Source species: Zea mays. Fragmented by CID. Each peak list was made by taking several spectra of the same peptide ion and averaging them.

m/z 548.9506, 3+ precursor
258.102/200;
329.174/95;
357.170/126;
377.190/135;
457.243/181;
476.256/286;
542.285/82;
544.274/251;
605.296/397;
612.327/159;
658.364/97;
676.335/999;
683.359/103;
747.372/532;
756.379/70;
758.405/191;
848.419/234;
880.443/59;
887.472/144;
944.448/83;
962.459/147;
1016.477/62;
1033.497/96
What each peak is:
377.190,y3
476.256,y4
605.296,y5
676.335,y6
747.372,y7
848.419,y8
962.459,y9
1033.497,y10
258.102,b3
357.170,b4
612.327,b7
683.359,b8
944.448,y9-H2O
1016.477,y10-NH3
880.443,b10-H2O
329.174,a4
Suggested sequence: AADVLAAANTAAEVAMR
Match confidence: near certain, 99%
Calculated monoisotopic mass: 1643.8301 Da | Backbone bonds with an ion: 10 of 16 | Residues the ladder does not order: A1-D3, L5-A7, A15-R17